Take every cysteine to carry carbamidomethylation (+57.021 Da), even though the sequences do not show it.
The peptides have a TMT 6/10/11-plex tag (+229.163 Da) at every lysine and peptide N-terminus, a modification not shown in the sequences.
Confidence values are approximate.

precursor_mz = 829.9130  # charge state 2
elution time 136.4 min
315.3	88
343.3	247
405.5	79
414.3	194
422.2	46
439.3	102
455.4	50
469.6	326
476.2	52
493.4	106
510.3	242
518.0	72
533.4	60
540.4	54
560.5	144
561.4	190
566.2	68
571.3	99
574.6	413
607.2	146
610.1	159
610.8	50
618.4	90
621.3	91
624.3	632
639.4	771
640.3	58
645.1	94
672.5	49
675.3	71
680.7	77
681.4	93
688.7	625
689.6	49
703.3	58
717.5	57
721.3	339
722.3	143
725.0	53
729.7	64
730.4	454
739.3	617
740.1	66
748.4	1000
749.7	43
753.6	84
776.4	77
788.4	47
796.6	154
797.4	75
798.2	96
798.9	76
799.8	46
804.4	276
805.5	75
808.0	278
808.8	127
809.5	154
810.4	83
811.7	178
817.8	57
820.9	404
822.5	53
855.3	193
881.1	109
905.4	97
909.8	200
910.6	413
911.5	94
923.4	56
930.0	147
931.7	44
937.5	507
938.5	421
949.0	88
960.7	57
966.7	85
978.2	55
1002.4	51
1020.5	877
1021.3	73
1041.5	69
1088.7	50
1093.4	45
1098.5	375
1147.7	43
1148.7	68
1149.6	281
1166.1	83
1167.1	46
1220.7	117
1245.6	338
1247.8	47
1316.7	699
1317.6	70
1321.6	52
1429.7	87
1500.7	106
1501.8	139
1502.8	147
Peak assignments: 315.3 = a1+, 343.3 = b1+, 414.3 = b2+, 422.2 = y3-NH3+, 439.3 = y3+, 510.3 = y4+, 533.4 = a3+, 561.4 = b3+, 618.4 = b4+, 621.3 = y5-H2O+, 639.4 = y5+, 640.3 = y5+ isotope, 675.3 = b5+, 739.3 = b12++, 804.4 = b6+, 805.5 = b6+ isotope, 820.9 = p-H2O++, 855.3 = y7+, 905.4 = b7+, 1002.4 = b8-H2O+, 1020.5 = b8+, 1041.5 = y9+, 1098.5 = y10+, 1149.6 = b9+, 1220.7 = b10+, 1245.6 = y11+, 1316.7 = y12+, 1317.6 = y12+ isotope, 1321.6 = b11+
Assignment: IAFGGETDEATRY
How sure: 99%
Modified residues: only the fixed ones; Calculated monoisotopic mass: 1657.8151 Da; Share of listed intensity explained: 39%; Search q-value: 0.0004; Source protein: Aldehyde dehydrogenase family 3 member A2 (Aldh3a2, P30839); Location: 300-312; Protein's organism: Rattus norvegicus; Observed mass: 1657.811 Da; Termini: one end was not made by the enzyme; Order taken from the database: none

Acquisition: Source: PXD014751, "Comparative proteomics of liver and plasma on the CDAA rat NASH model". Sample origin: Rattus norvegicus. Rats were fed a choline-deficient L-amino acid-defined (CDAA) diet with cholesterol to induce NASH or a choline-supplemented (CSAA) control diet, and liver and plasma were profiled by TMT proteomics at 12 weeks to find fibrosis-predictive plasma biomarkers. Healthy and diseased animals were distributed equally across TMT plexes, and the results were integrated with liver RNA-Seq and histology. Sample details: strain: Han Wistar (RjHan:WI); time: 12 weeks on diet; diet: CDAA and CSAA animals mixed in one TMT plex. Cleaved with trypsin. Instrument used: Orbitrap Fusion Lumos. Fragmentation used: CID. Fragment tolerance: 0.5 m/z.